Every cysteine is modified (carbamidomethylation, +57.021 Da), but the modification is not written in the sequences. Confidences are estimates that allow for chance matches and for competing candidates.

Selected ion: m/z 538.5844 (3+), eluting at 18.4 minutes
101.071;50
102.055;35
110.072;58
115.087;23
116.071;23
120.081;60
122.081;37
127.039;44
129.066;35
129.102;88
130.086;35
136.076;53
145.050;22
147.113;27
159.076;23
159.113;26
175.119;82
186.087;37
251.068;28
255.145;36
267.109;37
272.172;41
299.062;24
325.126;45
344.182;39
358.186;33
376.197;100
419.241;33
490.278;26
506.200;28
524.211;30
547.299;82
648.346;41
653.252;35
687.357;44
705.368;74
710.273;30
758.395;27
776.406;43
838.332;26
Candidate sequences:
#1 EHGAQ(+0.98)EGQAGTGAFPR, 0.95
Monoisotopic mass: 1612.7230 Da | Error: +5.2 ppm | Backbone bonds with an ion: 12 of 15 | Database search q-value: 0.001 | Measured neutral mass: 1612.731 Da | Order not shown by the fragments: E1-H2, G3-Q5
Peak identities:
| m/z | ion |
|---|---|
| 101.071 | imm(Q) |
| 102.055 | a1 |
| 110.072 | imm(H) |
| 120.081 | imm(F) |
| 129.066 | int(GA) |
| 159.076 | int(GT) |
| 175.119 | y1 |
| 186.087 | int(GQ) |
| 255.145 | y2-NH3 |
| 267.109 | b2 |
| 272.172 | y2 |
| 344.182 | y7-H2O^2+ |
| 419.241 | y3 |
| 490.278 | y4 |
| 506.200 | b5-H2O |
| 524.211 | b5 |
| 547.299 | y5 |
| 648.346 | y6 |
| 653.252 | b6 |
| 687.357 | y7-H2O |
| 705.368 | y7 |
| 710.273 | b7 |
| 758.395 | y8-H2O |
| 776.406 | y8 |
| 838.332 | b8 |

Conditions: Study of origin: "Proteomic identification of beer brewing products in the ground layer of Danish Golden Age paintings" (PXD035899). Sample conditions: material: painting ground layer (canvas). Digest: trypsin. Data were collected with HCD fragmentation on Q Exactive HF.